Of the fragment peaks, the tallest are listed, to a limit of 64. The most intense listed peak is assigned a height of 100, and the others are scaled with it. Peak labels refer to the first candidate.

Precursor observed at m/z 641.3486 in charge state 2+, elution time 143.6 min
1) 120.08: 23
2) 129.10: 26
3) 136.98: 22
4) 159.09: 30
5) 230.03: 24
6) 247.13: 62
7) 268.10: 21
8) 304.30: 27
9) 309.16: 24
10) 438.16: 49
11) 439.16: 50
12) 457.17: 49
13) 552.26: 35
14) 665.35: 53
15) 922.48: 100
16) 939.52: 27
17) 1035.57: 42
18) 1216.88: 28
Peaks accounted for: 247.13: y2 | 552.26: b5 | 665.35: b6 | 922.48: b9 | 1035.57: b10
First choice: LPEDPLLSGLLD
Posterior probability: 0.80
Close rivals: nothing close

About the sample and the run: The sample was obtained from Homo sapiens. Recorded for this sample: material: retinal pigment epithelium, organelle-enriched fraction; clinical group: early AMD (Minnesota Grading System stage 2). The protein sample was treated with trypsin for digestion. Note that the instrument was Orbitrap Fusion Lumos.